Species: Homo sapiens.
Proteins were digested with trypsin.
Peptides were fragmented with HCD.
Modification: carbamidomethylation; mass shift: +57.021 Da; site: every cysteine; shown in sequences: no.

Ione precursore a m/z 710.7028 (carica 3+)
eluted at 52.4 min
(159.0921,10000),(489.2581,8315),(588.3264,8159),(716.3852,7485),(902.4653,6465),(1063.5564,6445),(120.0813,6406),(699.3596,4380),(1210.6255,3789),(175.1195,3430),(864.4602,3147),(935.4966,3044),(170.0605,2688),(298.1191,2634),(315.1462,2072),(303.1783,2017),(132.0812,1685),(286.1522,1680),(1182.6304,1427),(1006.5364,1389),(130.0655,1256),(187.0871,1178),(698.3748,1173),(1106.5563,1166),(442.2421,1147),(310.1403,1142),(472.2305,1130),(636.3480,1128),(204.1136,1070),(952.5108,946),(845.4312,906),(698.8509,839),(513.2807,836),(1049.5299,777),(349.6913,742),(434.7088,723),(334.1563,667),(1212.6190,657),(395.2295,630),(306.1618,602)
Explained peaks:
  175.12 y1 +R
  303.18 y2 +Q
  489.26 y3 +W
  588.33 y4 +V
  716.39 y5 +Q
  902.47 y6 +W
  1049.53 y7 +F
  1106.56 y8 +G
  845.43 y14(2+)
  952.51 y16(2+) +TL
  286.15 y2-17
  472.23 y3-17
  699.36 y5-17
  310.14 b3-18
  636.35 b6-18
  864.46 b8-18
  935.50 b9-18
  1006.54 b10-18
  1063.56 b11-18
  1210.63 b12-18
  698.85 b13-18(2+)
  306.16 int. FW-28
  315.15 int. WQ
  334.16 int. FW
  442.24 int. GRLD
  120.08 F immonium
  159.09 W immonium
Best candidate: EPTLGRLDAAGFWQVWQR (confidence 99%)
Elemental formula: C98H144N28O26
Calculated mass: 2129.0807 Da
Protein: Secretagogin (SCGN, O76038)
Position in protein: 6-23
Species: Homo sapiens
Precursor neutral mass: 2129.087 Da
Stretches of unproven order: E1-P2, T3-L4, G5-A10